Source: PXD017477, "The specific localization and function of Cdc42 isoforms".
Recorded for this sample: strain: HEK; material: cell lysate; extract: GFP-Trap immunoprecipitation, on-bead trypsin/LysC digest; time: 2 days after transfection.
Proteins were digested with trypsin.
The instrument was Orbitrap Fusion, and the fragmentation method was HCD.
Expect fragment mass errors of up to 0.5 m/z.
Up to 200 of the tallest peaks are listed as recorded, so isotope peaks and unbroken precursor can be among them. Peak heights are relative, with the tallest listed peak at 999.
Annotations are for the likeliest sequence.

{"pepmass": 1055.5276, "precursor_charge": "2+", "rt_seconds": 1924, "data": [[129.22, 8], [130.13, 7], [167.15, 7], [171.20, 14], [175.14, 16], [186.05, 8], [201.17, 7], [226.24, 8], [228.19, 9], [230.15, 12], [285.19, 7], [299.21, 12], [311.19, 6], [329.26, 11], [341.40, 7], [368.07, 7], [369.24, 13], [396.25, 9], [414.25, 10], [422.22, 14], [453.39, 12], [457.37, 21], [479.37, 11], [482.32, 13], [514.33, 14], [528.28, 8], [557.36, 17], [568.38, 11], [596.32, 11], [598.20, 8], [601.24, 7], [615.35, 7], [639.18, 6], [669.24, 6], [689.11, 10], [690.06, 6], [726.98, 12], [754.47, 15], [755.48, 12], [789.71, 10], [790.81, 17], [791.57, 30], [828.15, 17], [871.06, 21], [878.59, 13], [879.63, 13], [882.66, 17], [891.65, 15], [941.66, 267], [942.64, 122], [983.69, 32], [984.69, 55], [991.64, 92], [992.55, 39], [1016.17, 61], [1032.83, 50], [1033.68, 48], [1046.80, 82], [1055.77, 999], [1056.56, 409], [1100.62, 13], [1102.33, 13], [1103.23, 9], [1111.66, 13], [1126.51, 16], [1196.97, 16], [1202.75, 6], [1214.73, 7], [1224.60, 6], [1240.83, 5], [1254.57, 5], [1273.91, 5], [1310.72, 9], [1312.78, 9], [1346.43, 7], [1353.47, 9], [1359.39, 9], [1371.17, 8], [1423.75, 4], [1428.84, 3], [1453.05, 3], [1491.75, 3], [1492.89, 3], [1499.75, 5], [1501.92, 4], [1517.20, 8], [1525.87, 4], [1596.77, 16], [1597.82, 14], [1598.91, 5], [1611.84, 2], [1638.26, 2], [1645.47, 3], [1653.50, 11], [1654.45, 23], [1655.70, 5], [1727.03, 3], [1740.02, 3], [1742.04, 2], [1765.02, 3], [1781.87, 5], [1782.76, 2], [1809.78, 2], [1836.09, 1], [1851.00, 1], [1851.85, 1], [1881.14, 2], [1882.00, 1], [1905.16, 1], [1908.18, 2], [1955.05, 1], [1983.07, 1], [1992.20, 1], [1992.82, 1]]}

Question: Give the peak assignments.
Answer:
984.69	y7
1214.73	y9 +DD
1499.75	y12 +PTS
1596.77	y13 +P
891.65	y15^2+ +QG
991.64	y17^2+ +TV
230.15	b2 +KT
329.26	b3 +V
457.37	b4 +Q
514.33	b5 +G
1126.51	b11
129.22	y1-18
422.22	y3-17
311.19	b3-18
791.57	b8-18
878.59	b9-18
1046.80	p-18^2+
1597.82	y13 13C

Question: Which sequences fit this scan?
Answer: KTVQGPPTSDDIFEREYK (prob. 0.99)

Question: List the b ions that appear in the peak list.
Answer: b2, b3, b4, b5 and b11.